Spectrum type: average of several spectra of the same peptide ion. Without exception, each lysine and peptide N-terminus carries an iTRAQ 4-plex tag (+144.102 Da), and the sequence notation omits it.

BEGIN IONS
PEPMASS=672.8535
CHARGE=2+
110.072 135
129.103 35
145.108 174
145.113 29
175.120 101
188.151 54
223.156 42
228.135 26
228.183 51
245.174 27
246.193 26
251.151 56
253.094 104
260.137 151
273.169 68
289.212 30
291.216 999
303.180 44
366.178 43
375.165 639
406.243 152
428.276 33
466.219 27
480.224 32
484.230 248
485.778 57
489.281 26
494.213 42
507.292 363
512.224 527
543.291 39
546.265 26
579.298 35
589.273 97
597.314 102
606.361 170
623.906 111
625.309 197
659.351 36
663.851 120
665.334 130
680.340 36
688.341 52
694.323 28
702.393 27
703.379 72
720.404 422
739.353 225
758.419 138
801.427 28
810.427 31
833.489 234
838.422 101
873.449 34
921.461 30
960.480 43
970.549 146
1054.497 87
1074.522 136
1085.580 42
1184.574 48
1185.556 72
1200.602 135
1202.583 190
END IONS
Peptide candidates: {"DDHLNVTDK": 0.99}
Molecular formula: C51[13C]6H93N15[15N]2O20
Matched intensity: 75%
Bond coverage: 8 of 8
Protein match: Falcilysin (FLN, Q76NL8)
Fragment matches:
mz,ion
110.072,immonium H
145.108,tag ion
223.156,internal-HL-CO
228.135,internal-LN
251.151,internal-HL
253.094,internal-DH
260.137,b1
291.216,y1
366.178,internal-DHL
375.165,b2
406.243,y2
480.224,internal-DHLN
484.230,a3
485.778,y7++
489.281,y3-H2O
494.213,b3-H2O
507.292,y3
512.224,b3
543.291,y8++
597.314,a4
606.361,y4
625.309,b4
663.851,precursor-H2O++
702.393,y5-H2O
703.379,y5-NH3
720.404,y5
739.353,b5
810.427,a6
833.489,y6
838.422,b6
921.461,b7-H2O
970.549,y7
1054.497,b8
1085.580,y8

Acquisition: The biological source of the sample is Plasmodium falciparum. The fragments were produced by HCD.